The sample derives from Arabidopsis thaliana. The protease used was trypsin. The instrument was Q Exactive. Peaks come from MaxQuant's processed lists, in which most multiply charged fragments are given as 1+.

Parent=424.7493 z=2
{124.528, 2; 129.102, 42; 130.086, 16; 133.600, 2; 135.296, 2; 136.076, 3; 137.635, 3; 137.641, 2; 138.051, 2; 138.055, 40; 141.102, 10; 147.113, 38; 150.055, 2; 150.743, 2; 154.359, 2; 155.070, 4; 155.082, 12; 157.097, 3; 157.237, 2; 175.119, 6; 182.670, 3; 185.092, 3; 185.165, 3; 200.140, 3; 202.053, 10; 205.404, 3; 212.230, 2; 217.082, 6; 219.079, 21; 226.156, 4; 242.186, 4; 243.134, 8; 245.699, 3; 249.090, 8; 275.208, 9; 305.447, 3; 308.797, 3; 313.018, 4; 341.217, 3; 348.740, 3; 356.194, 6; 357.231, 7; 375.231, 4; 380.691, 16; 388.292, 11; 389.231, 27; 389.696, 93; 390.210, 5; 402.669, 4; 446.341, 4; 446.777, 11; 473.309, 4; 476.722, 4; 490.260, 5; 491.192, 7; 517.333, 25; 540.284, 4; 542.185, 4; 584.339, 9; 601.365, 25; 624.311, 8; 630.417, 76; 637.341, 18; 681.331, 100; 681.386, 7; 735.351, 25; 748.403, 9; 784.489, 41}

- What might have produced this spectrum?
  AM[Oxidation]IELKK 99%

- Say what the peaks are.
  {"129.102": "y1-H2O", "130.086": "y1-NH3", "147.113": "y1", "155.082": "b2-CH4SO", "219.079": "b2", "275.208": "y2", "357.231": "y6-CH4SO^2", "388.292": "y3", "389.231": "y6^2", "517.333": "y4", "630.417": "y5"}

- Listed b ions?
  b2.

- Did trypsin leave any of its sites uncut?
  1 left uncut: after K6.

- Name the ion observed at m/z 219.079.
  Peak at m/z 219.079, assigned b2: the first 2 residues (AM), charge 1+.

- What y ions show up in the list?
  y1, y2, y3, y4, y5 and y6.